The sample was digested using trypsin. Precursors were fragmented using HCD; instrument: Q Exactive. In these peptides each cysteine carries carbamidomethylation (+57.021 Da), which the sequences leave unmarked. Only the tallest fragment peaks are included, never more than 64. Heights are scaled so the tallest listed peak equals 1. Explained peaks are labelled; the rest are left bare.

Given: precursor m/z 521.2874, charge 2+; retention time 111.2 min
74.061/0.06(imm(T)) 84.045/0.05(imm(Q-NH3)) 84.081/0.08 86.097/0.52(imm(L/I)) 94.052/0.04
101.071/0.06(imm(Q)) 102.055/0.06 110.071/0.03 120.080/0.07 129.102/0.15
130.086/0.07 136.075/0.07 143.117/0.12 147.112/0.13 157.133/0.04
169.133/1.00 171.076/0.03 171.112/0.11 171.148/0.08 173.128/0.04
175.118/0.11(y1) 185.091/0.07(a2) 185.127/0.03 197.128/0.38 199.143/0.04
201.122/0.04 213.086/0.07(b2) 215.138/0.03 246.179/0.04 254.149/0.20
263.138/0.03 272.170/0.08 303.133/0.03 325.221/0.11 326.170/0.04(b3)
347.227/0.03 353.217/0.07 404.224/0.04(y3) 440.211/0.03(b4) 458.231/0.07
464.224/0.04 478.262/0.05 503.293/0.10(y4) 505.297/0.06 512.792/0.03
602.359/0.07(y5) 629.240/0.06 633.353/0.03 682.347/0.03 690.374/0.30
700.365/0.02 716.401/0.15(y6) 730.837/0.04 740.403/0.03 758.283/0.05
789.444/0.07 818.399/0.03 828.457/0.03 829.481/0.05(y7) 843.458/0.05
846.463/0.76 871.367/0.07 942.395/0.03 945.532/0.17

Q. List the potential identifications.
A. {"DPLNVVQTR": 0.99}

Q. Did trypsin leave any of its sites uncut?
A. No missed sites.

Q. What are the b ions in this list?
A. b2, b3 and b4.

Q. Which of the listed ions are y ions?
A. y1, y3, y4, y5, y6 and y7.